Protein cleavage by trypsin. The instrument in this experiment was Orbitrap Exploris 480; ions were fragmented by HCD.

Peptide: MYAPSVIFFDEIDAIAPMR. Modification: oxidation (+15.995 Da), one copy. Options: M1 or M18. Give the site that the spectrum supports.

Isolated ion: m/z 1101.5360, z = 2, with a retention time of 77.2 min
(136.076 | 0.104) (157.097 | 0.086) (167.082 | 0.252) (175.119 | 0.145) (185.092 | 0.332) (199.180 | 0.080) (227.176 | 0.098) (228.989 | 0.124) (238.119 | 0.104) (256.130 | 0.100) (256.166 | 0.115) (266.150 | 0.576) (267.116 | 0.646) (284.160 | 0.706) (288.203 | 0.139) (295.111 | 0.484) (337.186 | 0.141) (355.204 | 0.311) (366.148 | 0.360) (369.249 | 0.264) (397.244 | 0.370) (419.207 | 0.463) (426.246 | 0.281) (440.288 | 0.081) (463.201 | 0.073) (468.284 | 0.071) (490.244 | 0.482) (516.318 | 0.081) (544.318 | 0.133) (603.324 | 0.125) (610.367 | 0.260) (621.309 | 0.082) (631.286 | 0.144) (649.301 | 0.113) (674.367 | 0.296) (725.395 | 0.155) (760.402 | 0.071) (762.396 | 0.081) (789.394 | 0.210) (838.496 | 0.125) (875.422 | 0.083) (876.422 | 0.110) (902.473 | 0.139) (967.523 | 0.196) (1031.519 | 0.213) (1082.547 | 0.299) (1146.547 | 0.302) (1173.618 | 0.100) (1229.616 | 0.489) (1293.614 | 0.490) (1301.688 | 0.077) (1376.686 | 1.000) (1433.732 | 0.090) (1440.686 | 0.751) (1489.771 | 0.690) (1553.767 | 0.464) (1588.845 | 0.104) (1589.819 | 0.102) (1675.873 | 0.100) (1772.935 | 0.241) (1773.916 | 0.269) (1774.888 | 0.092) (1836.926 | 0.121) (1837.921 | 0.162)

The modification is placed on M18, which gives MYAPSVIFFDEIDAIAPM(+15.99)R. Modification at M18 explains b2 at 295.111, y11 at 1293.614 and y12 at 1440.686; modification at M1 does not.

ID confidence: 99%
Ions assigned: immonium Y = 136.076 | y1 = 175.119 | internal APS-18 = 238.119 | internal APS = 256.130 | internal AIA = 256.166 | internal PSV-18 = 266.150 | a2 = 267.116 | internal PSV = 284.160 | b2 = 295.111 | b3 = 366.148 | internal PSVI = 397.244 | y3 = 419.207 | y4-64 = 426.246 | b4 = 463.201 | y4 = 490.244 | y5 = 603.324 | y6-64 = 610.367 | a6 = 621.309 | b6-18 = 631.286 | b6 = 649.301 | y6 = 674.367 | y7-64 = 725.395 | y7 = 789.394 | y8 = 902.473 | y9-64 = 967.523 | y9 = 1031.519 | y10-64 = 1082.547 | y10 = 1146.547 | y11-64 = 1229.616 | y11 = 1293.614 | y12-64 = 1376.686 | y12 = 1440.686 | y13-64 = 1489.771 | y13 = 1553.767 | y14-64 = 1588.845 | y15-64 = 1675.873 | y16 = 1836.926 | y16+i = 1837.921